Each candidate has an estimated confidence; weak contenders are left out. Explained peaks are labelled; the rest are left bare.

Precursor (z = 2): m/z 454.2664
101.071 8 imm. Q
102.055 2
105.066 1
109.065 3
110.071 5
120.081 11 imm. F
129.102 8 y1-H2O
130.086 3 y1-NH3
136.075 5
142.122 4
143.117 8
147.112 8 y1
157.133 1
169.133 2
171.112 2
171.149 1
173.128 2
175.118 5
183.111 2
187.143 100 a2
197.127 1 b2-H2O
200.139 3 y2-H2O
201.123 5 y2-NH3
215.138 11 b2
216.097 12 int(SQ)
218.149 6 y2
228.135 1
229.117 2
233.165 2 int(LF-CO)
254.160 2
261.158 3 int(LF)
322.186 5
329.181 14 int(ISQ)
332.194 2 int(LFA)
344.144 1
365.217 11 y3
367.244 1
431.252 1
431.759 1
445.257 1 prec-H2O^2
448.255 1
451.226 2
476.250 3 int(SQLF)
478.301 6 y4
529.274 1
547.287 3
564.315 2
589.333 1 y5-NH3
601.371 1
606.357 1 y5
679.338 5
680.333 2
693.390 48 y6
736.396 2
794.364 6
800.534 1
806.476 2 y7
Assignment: TISQLFAK (confidence 99%)
PTMs: none | Error: +0.9 ppm | Cleavages seen: 7 of 7 | Source protein: Angiomotin (AMOT, Q4VCS5) | Residues: 536-543 | Species: Homo sapiens | Precursor neutral mass: 906.518 Da | Residues whose order the peaks leave open: none

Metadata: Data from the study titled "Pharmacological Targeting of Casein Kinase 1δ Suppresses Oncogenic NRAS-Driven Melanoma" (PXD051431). The sample material stems from Homo sapiens. The sample: material: cells; treatment: bait: FLAG-S-USP46; extract: tandem affinity purification (anti-FLAG then S-protein). The sample was digested using trypsin. Data were collected with HCD fragmentation on Q Exactive.